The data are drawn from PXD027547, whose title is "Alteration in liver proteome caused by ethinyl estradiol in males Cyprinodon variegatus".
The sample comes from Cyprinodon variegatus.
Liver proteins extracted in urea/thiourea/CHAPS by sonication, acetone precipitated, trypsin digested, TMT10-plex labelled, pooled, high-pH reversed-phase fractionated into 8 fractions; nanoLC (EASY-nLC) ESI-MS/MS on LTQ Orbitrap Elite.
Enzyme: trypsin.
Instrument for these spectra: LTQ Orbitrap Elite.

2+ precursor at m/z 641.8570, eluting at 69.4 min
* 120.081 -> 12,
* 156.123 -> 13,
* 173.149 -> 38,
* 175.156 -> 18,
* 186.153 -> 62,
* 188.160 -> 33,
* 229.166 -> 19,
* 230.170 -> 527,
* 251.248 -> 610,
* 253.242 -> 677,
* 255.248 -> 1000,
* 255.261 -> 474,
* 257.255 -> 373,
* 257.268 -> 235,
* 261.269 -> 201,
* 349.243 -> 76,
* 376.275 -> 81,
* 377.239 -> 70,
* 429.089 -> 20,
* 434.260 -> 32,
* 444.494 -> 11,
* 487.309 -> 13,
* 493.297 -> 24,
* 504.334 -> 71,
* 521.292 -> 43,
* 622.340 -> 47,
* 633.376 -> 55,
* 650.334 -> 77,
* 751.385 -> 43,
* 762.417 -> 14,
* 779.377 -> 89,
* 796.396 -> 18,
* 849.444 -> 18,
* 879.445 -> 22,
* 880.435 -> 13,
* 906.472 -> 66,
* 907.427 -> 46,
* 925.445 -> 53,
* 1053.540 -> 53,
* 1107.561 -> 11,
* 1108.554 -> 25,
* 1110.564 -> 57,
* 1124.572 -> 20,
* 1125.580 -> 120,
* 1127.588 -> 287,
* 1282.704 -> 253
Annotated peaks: y1+ = 376.275; y2+ = 504.334; y3+ = 633.376; y4+ = 762.417; y5+ = 849.444; y6+ = 906.472; b1+ = 377.239; b2+ = 434.260; b3+ = 521.292; b4+ = 650.334; b5+ = 779.377; b6+ = 907.427; y2-NH3+ = 487.309; a1+ = 349.243; a3+ = 493.297; a4+ = 622.340; a5+ = 751.385; a6+ = 879.445; p+ = 1282.704; immonium F = 120.081; tag ion = 230.170
Best match: [TMT6plex]-FGSEEQK[TMT6plex]
Match confidence: very likely
Mods: a TMT 6/10/11-plex tag on the N-terminus and a TMT 6/10/11-plex tag on K7; Elemental formula: C51[13C]8H93N11[15N]2O18; Monoisotopic mass: 1281.6971 Da; Precursor mass error: +1.9 ppm; Backbone bonds with an ion: 6 of 6; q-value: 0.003